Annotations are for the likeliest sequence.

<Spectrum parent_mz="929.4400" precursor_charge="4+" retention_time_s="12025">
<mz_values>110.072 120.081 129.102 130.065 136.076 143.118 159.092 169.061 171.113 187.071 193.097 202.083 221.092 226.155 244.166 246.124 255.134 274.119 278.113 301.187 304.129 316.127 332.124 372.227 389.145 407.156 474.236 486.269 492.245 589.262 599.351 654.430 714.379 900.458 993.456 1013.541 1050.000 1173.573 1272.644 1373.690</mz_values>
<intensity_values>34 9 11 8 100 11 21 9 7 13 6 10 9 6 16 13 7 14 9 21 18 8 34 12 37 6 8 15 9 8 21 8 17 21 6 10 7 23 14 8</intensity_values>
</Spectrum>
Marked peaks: 136.076 -> Imm-Y; 389.145 -> b4-H2O; 332.124 -> b3-H2O; 110.072 -> Imm-H; 1173.573 -> y10; 159.092 -> Imm-W; 900.458 -> y8; 599.351 -> y6; 301.187 -> y3; 714.379 -> y7; 244.166 -> y2; 486.269 -> y5; 274.119 -> SW internal; 1272.644 -> y11; 187.071 -> b2; 246.124 -> SW-CO internal; 372.227 -> y4; 129.102 -> y1-H2O; 143.118 -> GL-CO internal; 1013.541 -> y9; 202.083 -> NS internal; 169.061 -> b2-H2O; 278.113 -> GYG internal; 221.092 -> GY internal; 1373.690 -> y12; 474.236 -> TVC[Carbamidomethyl]L internal; 316.127 -> NSN internal; 589.262 -> b6-H2O; 1050.000 -> y19 2+; 171.113 -> GL internal; 226.155 -> y2-H2O; 993.456 -> y18 2+; 193.097 -> GY-CO internal; 407.156 -> b4
Shortlist:
  EGYGLSWNSNLSGHLLSASDDHTVC[Carbamidomethyl]LWDINAGPK at M+1 (confidence 85%)
PTMs: carbamidomethylation on C25 | Molecular formula: C162H241N45O54S | Calculated mass: 3712.7216 Da | Share of listed intensity explained: 90% | Cleavages seen: 15 of 33 | Protein: Histone-binding protein RBBP7 (RBBP7, Q16576) | Protein positions: 178-211 | Taxon: Homo sapiens | Precursor neutral mass: 3713.731 Da (M+1 peak) | Residues the ladder does not order: E1-G2, Y3-G4, L5-L15, S17-H22, P33-K34

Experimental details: Organism: Homo sapiens. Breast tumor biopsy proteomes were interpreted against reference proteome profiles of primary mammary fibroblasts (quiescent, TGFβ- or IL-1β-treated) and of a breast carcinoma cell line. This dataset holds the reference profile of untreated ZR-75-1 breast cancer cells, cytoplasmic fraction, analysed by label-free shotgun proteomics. Sample conditions: strain: ZR-75-1; material: cultured breast cancer cells; health: breast carcinoma cell line; method: label-free LC-MS/MS, Q Exactive. The proteins had been digested by trypsin. These are HCD spectra.